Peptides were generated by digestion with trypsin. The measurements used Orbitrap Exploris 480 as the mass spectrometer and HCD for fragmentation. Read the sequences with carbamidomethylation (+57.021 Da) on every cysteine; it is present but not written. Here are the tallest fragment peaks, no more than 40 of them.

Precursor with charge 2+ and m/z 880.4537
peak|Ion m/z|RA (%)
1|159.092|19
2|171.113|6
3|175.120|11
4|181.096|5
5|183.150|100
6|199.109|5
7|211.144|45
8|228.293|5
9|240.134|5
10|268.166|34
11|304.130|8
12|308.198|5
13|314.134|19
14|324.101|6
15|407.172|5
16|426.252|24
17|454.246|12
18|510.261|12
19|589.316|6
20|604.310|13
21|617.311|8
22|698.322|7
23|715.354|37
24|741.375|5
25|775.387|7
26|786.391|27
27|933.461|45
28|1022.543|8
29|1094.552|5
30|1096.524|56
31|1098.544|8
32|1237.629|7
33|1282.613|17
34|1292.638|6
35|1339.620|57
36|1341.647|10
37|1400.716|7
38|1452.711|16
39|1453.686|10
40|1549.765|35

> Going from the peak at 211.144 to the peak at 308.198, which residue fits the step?
The residue matching the gap of 97.054 is proline (P), residue mass 97.053.

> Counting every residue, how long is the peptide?
Peptide length = 14 residues.

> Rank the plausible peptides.
1. PIPLGWYFAPQWER (99%)

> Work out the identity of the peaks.
* 159.09 = W immonium
* 171.11 = LG internal
* 175.12 = y1
* 183.15 = a2
* 211.14 = b2
* 268.17 = PLG internal
* 308.20 = b3
* 407.17 = GWY internal
* 454.25 = PLGW internal
* 617.31 = PLGWY internal
* 698.32 = y5-NH3
* 715.35 = y5
* 775.39 = y12^2
* 786.39 = y6
* 933.46 = y7
* 1096.52 = y8
* 1282.61 = y9
* 1339.62 = y10
* 1452.71 = y11
* 1549.77 = y12

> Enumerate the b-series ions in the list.
b2 and b3.

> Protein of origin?
Protein mesh (H9JIQ1), residues 631 to 644 (not unique: other genes encoding it, 2).

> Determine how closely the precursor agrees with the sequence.
Against the calculated m/z of 880.4514, the error is +2.6 ppm.

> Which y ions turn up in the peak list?
y1, y5, y6, y7, y8, y9, y10, y11 and y12.